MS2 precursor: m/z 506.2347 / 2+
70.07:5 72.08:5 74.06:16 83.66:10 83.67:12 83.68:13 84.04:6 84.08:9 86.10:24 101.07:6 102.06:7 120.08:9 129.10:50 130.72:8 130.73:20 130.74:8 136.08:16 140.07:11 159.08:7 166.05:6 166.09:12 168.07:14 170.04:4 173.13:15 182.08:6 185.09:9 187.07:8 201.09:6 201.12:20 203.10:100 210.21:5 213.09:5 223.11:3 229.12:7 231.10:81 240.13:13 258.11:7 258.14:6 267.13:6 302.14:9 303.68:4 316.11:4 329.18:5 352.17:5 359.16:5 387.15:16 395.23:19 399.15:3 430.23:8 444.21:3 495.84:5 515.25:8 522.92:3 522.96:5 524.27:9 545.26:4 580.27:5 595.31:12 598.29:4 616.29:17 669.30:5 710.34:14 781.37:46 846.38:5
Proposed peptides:
- TEADAEKTF: 0.99
PTMs: none
Calculated mass: 1010.4557 Da
Mass error: -0.8 ppm
Bond coverage: 7 of 8
Source protein: Nucleolin (NCL, P19338)
Organism: Homo sapiens
Labelled peaks:
70.07 5 ?
72.08 5 ?
74.06 16 a1
83.66 10 ?
83.67 12 ?
83.68 13 ?
84.04 6 E-H2O immonium
84.08 9 K-NH3 immonium
86.10 24 ?
101.07 6 ?
102.06 7 E immonium
120.08 9 F immonium
129.10 50 ?
130.72 8 ?
130.73 20 ?
130.74 8 ?
136.08 16 ?
140.07 11 ?
159.08 7 int AD-CO
166.05 6 ?
166.09 12 y1
168.07 14 ?
170.04 4 ?
173.13 15 ?
182.08 6 ?
185.09 9 ?
187.07 8 int AD
201.09 6 int EA
201.12 20 ?
203.10 100 a2
210.21 5 ?
213.09 5 b2-H2O
223.11 3 ?
229.12 7 ?
231.10 81 b2
240.13 13 int EK-H2O
258.11 7 int ADA
258.14 6 int EK
267.13 6 y2
302.14 9 b3
303.68 4 ?
316.11 4 int EAD
329.18 5 int AEK
352.17 5 ?
359.16 5 ?
387.15 16 int EADA
395.23 19 y3
399.15 3 b4-H2O
430.23 8 int AEKT
444.21 3 int DAEK
495.84 5 ?
515.25 8 ?
522.92 3 ?
522.96 5 ?
524.27 9 y4
545.26 4 ?
580.27 5 ?
595.31 12 y5
598.29 4 ?
616.29 17 ?
669.30 5 ?
710.34 14 y6
781.37 46 y7
846.38 5 b8

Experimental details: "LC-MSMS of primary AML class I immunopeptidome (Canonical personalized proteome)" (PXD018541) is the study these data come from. The analysed material came from Homo sapiens. About 98 million thawed leukemic blasts were snap-frozen. MHC class I peptides were immunopurified and analysed by label-free LC-MS/MS on a Q Exactive HF, mostly in two technical replicates per sample. The peptides were measured without protease digestion. Tandem mass spectra were obtained on Q Exactive HF.